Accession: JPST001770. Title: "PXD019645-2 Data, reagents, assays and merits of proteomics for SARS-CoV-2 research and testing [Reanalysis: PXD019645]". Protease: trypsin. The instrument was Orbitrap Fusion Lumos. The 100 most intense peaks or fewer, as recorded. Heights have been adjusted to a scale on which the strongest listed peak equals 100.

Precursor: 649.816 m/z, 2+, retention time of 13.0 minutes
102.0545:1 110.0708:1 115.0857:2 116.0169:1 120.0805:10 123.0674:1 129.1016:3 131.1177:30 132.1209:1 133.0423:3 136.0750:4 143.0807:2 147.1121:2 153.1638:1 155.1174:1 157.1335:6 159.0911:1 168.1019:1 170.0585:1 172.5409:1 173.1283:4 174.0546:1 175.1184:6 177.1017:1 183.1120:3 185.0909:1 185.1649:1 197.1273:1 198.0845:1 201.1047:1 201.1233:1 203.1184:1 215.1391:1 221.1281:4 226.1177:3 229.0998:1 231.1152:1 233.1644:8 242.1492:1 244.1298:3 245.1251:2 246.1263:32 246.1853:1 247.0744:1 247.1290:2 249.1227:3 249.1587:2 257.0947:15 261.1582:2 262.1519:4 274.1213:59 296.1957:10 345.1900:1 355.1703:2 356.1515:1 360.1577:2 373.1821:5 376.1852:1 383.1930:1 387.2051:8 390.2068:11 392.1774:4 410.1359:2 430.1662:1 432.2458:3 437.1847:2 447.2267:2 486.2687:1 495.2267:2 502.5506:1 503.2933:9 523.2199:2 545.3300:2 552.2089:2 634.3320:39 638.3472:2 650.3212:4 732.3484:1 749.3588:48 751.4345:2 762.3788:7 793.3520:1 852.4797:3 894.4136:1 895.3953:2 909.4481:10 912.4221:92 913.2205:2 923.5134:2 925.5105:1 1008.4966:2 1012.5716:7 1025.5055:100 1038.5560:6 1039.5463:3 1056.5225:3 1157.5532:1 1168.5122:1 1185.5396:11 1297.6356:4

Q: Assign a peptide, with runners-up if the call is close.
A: LC[Carbamidomethyl]LYDMIQSR - very high, 99%

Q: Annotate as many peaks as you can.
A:
133.04: C(cam) immonium
136.08: Y immonium
175.12: y1
242.15: internal IQ
245.13: y2-17
246.13: a2
247.07: internal DM
247.13: a2 13C
262.15: y2
274.12: b2
360.16: internal DMI
373.18: y3-17
387.21: b3
390.21: y3
392.18: internal LYD
410.14: internal YDM
437.18: internal C[Carbamidomethyl]LY
486.27: y4-17
503.29: y4
523.22: internal LYDM
552.21: internal C[Carbamidomethyl]LYD
634.33: y5
749.36: y6
894.41: y7-18
895.40: y7-17
912.42: y7
1025.51: y8
1168.51: y9-17
1185.54: y9

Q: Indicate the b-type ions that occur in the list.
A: b2 and b3.

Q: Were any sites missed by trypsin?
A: No site was missed.

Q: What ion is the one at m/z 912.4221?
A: For m/z 912.4221, the assignment is y7: the last 7 residues (YDMIQSR), charge 1+.